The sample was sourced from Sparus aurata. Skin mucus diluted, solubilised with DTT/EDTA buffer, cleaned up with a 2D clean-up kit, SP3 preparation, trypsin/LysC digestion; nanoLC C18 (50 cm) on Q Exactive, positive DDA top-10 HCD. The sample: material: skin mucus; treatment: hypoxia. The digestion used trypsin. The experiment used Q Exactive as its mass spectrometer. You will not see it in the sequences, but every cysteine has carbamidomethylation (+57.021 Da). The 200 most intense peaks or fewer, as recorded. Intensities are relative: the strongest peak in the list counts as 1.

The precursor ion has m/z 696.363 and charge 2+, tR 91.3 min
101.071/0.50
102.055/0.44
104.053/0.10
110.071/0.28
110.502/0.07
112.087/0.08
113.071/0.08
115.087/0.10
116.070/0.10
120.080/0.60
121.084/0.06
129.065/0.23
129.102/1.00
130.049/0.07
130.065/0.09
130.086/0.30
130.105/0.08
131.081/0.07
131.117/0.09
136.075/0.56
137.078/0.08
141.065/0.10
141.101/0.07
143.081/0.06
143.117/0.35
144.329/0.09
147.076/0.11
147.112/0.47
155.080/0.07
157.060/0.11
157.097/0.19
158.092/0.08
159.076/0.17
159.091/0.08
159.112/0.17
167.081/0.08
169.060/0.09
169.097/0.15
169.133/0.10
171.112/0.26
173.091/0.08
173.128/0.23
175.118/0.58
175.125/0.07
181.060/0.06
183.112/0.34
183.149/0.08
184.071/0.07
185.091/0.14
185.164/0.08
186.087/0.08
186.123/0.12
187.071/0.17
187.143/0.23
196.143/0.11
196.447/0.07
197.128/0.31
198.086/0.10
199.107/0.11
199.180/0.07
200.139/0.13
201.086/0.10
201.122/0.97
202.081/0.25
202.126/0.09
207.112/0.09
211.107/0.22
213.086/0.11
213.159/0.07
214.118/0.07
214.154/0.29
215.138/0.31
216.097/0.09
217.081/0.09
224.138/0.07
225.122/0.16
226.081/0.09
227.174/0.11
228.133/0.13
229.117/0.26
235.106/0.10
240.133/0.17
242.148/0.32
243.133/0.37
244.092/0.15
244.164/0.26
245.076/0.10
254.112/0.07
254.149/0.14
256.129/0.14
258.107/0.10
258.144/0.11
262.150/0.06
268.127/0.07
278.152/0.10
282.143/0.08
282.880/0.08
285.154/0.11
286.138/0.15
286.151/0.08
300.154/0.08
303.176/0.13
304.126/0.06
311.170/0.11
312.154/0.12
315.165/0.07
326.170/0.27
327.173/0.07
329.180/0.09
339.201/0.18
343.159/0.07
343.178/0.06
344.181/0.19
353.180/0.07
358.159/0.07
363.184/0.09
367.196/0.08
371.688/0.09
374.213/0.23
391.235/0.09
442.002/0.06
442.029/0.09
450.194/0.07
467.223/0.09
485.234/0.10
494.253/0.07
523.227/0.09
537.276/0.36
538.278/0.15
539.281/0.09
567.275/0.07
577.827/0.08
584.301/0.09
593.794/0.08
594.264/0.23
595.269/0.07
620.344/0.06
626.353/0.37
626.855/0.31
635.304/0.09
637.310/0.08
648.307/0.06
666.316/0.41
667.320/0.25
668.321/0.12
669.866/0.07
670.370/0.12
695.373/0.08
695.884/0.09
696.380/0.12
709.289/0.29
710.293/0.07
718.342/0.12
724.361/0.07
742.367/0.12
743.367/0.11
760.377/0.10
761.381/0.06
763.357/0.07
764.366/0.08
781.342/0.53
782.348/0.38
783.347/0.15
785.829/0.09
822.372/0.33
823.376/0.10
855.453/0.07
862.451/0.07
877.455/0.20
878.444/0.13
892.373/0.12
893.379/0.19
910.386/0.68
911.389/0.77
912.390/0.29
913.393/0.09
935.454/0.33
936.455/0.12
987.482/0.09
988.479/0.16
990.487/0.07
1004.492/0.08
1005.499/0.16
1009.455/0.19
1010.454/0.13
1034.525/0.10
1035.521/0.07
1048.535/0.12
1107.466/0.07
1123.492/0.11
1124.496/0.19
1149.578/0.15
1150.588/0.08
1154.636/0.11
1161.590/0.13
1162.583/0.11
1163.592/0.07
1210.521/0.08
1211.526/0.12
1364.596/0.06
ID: IETILLDATCSR
Estimated confidence: highly likely
Alternative assignments: none
Mods: only the fixed ones | Formula: C58H102N16O21S | Calculated monoisotopic mass: 1390.7126 Da | Intensity explained: 14% | Bond coverage: 9 of 11 | Protein match: Polyadenylate-binding protein-interacting protein 1 (PAIP1, A0A671XS44) | Residues: 325-336 | Taxon: Sparus aurata
Labelled peaks: Imm-E (102.055); Imm-R-NH3 (112.087); y1-NH3+ (158.092); y1+ (175.118); a2+ (215.138); b2-H2O+ (225.122); b2+ (243.133); y2+ (262.150); b3-H2O+ (326.170); b3-H2O+ M+1 (327.173); b3+ (344.181); y4+ (523.227); y5+ (594.264); y5+ M+1 (595.269); y6+ (709.289); y6+ M+1 (710.293); y7+ (822.372); y7+ M+1 (823.376); y8+ (935.454); y8+ M+1 (936.455); y9+ (1048.535); y10+ (1149.578); y10+ M+1 (1150.588)
Likely co-fragmented peptide: QLSSSVTGLSNVEDEYAQR, charge 3, m/z 695.00; its peaks: b2+ (242.148); y2+ (303.176); b3+ (329.180); y3+ (374.213); y4+ (537.276); y5+ (666.316); b8+ (760.377); y6+ (781.342); y7+ (910.386); y8+ (1009.455); y9+ (1123.492); y10+ (1210.521)